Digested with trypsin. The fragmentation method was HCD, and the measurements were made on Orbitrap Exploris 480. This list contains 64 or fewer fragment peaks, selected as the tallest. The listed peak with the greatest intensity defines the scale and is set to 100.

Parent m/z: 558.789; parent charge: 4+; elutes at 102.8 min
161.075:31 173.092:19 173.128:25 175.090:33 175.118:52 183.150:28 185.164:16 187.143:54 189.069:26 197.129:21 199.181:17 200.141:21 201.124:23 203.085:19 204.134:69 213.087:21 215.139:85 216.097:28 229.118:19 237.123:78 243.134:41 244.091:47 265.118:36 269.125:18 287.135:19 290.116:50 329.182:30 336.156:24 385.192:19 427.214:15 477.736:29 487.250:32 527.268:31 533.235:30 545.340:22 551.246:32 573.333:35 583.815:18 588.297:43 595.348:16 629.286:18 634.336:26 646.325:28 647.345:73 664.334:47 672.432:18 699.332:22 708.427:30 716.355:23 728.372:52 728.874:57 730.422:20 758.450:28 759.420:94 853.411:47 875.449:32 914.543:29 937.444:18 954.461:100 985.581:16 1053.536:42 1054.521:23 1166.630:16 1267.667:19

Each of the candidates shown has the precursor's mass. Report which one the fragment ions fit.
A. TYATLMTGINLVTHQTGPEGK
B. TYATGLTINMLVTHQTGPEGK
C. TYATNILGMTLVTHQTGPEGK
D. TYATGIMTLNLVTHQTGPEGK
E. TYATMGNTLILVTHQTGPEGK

Answer: C

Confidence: high, 99%
Labelled peaks: internal-GM-CO (161.075), internal-AT (173.092), internal-VT-CO (173.128), internal-TL-CO (187.143), internal-GM (189.069), internal-TL-H2O (197.129), internal-VT (201.124), y2 (204.134), internal-TL (215.139), internal-TN (216.097), a2 (237.123), b2 (265.118), internal-ATN-H2O (269.125), internal-ATN (287.135), internal-GMT (290.116), internal-TNI (329.182), b3 (336.156), y8++ (427.214), y9++ (477.736), y5 (487.250), y10++ (527.268), b5-H2O (533.235), b5 (551.246), y11++ (583.815), y6 (588.297), y12++ (634.336), b6-H2O (646.325), b6 (664.334), y7-NH3 (699.332), y7 (716.355), y14++ (728.372), y14++ 13C (728.874), y8 (853.411), y9-NH3 (937.444), y9 (954.461), y10 (1053.536), y11 (1166.630), y12 (1267.667)